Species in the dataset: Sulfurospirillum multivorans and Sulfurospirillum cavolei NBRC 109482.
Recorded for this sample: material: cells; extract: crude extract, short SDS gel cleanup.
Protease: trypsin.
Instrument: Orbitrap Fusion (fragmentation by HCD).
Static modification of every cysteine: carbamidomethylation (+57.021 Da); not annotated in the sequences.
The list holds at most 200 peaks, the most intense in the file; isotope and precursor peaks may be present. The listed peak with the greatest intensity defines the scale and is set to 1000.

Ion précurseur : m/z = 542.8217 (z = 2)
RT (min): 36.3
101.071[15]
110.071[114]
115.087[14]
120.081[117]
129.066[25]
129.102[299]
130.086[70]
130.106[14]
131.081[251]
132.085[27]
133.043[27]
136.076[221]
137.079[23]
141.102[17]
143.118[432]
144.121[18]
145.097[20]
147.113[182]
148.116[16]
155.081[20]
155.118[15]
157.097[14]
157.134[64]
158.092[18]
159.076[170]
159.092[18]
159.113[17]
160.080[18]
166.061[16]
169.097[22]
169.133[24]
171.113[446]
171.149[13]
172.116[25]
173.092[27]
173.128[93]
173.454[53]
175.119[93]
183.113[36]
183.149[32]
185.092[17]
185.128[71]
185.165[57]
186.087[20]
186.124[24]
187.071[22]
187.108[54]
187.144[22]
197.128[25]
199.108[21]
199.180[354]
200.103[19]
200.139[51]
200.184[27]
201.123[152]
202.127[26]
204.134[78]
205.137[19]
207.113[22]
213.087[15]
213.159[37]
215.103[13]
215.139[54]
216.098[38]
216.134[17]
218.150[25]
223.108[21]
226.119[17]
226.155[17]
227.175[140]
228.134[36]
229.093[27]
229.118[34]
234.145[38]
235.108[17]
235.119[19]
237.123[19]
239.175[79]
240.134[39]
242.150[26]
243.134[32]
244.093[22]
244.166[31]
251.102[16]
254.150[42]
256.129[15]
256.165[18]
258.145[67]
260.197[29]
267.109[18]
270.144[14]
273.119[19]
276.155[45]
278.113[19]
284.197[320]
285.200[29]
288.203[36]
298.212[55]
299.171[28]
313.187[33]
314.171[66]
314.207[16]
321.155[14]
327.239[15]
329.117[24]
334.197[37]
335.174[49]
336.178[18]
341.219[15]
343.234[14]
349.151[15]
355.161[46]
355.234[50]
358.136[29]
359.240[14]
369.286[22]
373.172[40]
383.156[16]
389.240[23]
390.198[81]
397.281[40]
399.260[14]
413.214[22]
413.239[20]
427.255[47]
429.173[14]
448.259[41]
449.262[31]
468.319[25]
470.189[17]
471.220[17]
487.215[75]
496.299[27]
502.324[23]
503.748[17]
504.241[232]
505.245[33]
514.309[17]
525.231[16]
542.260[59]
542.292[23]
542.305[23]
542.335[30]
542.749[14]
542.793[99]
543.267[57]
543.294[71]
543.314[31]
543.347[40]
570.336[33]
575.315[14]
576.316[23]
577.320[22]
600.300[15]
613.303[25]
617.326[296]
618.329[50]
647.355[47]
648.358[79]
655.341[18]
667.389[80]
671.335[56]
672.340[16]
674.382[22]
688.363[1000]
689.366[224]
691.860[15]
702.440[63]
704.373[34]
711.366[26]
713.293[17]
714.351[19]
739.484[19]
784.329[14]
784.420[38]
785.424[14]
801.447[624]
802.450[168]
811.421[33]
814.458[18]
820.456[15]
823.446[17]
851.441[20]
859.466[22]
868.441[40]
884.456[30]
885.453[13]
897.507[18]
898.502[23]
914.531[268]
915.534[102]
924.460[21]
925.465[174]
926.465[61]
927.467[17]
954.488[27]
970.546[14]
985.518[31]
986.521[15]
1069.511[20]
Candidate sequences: {"AVIIAINNEK": "99%"}
Formula: C48H85N13O15 | Calculated mass: 1083.6288 Da | Precursor mass error: +0.0 ppm | Share of listed intensity explained: 55% | Measured neutral mass: 1083.629 Da
Interpreted peaks: y1 147.11, y2 276.16, y3 390.20, y4 504.24, y5 617.33, y6 688.36, y7 801.45, y8 914.53, b2 171.11, b3 284.20, b4 397.28, b5 468.32, y1-H2O 129.10, y1-NH3 130.09, y2-H2O 258.15, y3-NH3 373.17, y4-NH3 487.22, y5-NH3 600.30, y6-NH3 671.34, y7-NH3 784.42, y8-NH3 897.51, a2 143.12, a4 369.29, internal-IA-CO 157.13, internal-IA 185.13, internal-VI-CO 185.17, internal-II-CO 199.18, internal-IN-CO 200.14, internal-VI 213.16, internal-II 227.18, internal-IN 228.13, internal-NN 229.09, internal-NE 244.09, internal-IIA 298.21, internal-AIN 299.17, internal-NNE 358.14, internal-AINN 413.21, internal-INNE 471.22, y1-H2O isotope 130.11, a2 isotope 144.12, y1 isotope 148.12, b2 isotope 172.12, internal-II-CO isotope 200.18, b3 isotope 285.20, y4 isotope 505.25, y5 isotope 618.33, y6-NH3 isotope 672.34, y6 isotope 689.37, y7-NH3 isotope 785.42, y7 isotope 802.45, y8 isotope 915.53
Likely interfering peptide: SAGGYAQLMGK (2+), giving b2 159.08, y2 204.13, b3 216.10, b4 273.12, y3 335.17, y4 448.26, y5 576.32, y6 647.36, y9 924.46